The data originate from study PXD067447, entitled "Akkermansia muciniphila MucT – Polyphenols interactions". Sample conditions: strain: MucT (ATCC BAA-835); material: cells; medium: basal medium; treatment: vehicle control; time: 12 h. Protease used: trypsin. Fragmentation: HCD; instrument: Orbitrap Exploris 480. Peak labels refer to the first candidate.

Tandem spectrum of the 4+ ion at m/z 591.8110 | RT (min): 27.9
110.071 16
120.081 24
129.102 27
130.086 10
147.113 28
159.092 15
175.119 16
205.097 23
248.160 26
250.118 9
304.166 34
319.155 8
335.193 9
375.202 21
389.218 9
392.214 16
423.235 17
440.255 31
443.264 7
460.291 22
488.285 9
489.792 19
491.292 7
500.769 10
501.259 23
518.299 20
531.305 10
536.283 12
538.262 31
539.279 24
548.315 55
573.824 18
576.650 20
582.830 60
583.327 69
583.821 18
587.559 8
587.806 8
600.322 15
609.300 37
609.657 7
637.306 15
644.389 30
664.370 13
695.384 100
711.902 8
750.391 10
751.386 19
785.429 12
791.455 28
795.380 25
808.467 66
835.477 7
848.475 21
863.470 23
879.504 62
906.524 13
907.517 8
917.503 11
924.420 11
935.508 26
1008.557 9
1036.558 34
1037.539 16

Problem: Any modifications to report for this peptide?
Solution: No, none to report.

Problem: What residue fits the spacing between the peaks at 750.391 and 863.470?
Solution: The difference is 113.079, which corresponds to leucine or isoleucine (L/I), residue mass 113.084.

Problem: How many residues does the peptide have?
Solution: It contains 19 residues.

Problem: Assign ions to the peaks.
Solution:
imm(H)	110.071
imm(F)	120.081
imm(W)	159.092
y(1)	175.119
b(5)(2+)	319.155
y(3)	423.235
b(8)(2+)	500.769
y(12)(3+)	501.259
b(9)(2+)	536.283
y(4)	538.262
y(14)(3+)	576.650
precursor-17(4+)	587.559
precursor-17(4+) iso1	587.806
b(10)(2+)	600.322
y(5)	609.300
b(15)(3+)	609.657
b(5)	637.306
b(11)(2+)	664.370
b(12)-18(2+)	711.902
b(6)	750.391
y(12)(2+)	751.386
b(13)(2+)	785.429
y(6)	795.380
a(7)	835.477
b(7)	863.470
y(7)	924.420

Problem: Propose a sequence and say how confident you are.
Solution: LHRDDLLHAQKLEWADTFR, 99%
Probably mixed in: RFGVALFGSTK/2 at m/z 591.84, with y(1) 147.113, y(2) 248.160, y(3) 335.193, y(4) 392.214, b(5) 531.305, y(5) 539.279, b(6) 644.389, b(7) 791.455, b(8) 848.475, b(9) 935.508, b(10) 1036.558